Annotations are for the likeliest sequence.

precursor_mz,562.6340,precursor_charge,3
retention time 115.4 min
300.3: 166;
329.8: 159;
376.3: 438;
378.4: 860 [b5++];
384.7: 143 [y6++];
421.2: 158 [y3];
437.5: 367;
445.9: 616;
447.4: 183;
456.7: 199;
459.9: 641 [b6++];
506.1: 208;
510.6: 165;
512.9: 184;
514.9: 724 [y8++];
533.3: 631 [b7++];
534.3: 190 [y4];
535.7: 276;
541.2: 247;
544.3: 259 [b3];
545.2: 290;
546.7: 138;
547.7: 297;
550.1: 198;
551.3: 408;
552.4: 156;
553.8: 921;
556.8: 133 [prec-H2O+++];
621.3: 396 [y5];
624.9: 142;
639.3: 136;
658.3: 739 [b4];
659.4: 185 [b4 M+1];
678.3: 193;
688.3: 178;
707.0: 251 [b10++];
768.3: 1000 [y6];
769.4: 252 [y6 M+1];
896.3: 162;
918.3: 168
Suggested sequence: [TMT6plex]-INSNPYFSLM[Oxidation]VR
Posterior probability: 0.99
Lower-ranked matches: n/a
Modifications: a TMT 6/10/11-plex tag on the N-terminus and oxidation on M10
Chemical formula: C73[13C]4H121N18[15N]O21S
Monoisotopic mass: 1684.8810 Da
Bond coverage: 8 of 11
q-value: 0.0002

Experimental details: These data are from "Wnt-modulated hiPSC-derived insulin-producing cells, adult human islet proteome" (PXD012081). Organism of origin: Homo sapiens. Digestion protease: trypsin. Setup: Orbitrap Fusion, CID. Fragment tolerance: 0.5 m/z.